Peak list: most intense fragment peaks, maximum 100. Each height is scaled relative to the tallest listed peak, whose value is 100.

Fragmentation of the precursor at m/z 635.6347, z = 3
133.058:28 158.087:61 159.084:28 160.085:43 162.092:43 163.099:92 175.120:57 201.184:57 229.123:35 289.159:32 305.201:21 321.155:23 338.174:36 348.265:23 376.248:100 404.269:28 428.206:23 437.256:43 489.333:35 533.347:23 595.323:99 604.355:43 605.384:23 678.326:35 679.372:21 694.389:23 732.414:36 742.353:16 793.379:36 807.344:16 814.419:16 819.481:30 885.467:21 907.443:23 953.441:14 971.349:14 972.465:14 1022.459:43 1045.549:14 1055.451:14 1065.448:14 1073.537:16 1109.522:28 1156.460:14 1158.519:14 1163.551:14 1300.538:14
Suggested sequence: [iTRAQ8plex]-ALDQSDNDM[Oxidation]SAVYR [99%]
Molecular formula: C71[13C]7H125N22[15N]O30S
Calculated mass: 1903.8889 Da
Mass error: -3.5 ppm
Share of listed intensity explained: 37%
Cleavages seen: 8 of 13
Precursor neutral mass: 1903.882 Da
Order not fixed by the main ion series: S5-D8, S10-A11, V12-Y13
Identified fragments:
| m/z | ion |
|---|---|
| 175.120 | y(1) |
| 289.159 | y(5)-H2O²⁺ |
| 321.155 | y(2)-NH3 |
| 376.248 | b(1) |
| 437.256 | y(3) |
| 489.333 | b(2) |
| 595.323 | y(5) |
| 604.355 | b(3) |
| 732.414 | b(4) |
| 742.353 | y(6) |
| 793.379 | y(7)-CH4SO |
| 1156.460 | y(10)-NH3 |
| 1163.551 | b(8) |

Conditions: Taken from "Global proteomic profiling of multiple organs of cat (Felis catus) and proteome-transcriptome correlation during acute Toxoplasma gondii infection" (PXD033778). Species sampled: Felis catus. Sample conditions: time: 7 days post-infection. enzyme=trypsin. Which instrument? TripleTOF 5600.